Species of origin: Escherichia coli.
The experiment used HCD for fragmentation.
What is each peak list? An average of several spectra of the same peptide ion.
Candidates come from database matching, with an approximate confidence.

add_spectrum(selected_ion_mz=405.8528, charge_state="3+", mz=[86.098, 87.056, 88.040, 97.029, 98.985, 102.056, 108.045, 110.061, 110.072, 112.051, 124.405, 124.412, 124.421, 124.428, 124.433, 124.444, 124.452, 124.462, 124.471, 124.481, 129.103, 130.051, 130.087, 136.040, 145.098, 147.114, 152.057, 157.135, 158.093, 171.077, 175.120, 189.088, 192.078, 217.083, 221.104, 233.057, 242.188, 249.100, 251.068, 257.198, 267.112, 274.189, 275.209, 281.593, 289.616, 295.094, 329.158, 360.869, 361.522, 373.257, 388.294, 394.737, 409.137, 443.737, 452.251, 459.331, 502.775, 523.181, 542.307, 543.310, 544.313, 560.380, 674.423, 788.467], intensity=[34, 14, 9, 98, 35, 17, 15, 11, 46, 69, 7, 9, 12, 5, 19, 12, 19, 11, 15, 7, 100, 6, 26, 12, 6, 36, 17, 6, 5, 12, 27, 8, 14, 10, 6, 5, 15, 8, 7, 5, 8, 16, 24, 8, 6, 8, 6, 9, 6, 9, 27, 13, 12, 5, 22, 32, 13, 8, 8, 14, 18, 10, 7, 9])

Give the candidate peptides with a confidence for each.
MT[Phospho]DNNTALKK, 0.99

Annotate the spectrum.
147.114: y1 | 275.209: y2 | 388.294: y3 | 459.331: y4 | 560.380: y5 | 674.423: y6 | 788.467: y7 | 394.737: y7^2+ | 452.251: y8^2+ | 129.103: y1-H2O | 130.087: y1-NH3 | 257.198: y2-H2O | 443.737: y8-NH3^2+ | 86.098: imm L/I | 87.056: imm N | 88.040: imm D

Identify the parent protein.
Ferric uptake regulation protein (fur, P0A9A9), residues 1 to 10.